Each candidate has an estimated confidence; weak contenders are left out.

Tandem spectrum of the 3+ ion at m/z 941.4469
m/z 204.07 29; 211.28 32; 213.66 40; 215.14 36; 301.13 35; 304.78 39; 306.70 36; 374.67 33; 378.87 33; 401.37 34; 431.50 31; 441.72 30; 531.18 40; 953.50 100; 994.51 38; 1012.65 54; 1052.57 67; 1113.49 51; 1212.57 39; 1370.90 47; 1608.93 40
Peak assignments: 215.14 -> y2, 531.18 -> internal YHDD, 953.50 -> b9, 1052.57 -> b10, 1113.49 -> y10, 1212.57 -> y11
Likeliest peptide: IGRPITAEDVWNEEVDGPVYHDDPV
Conf.: 60%
Alternative assignments: something else (40%)
Measured neutral mass: 2821.319 Da

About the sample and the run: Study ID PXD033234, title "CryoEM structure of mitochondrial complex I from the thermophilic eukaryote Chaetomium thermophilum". The sample was obtained from Thermochaetoides thermophila. Experimental condition: material: purified mitochondrial complex I. Proteins were cut into peptides with trypsin. Fragmentation by HCD; spectra measured on Orbitrap Fusion Lumos.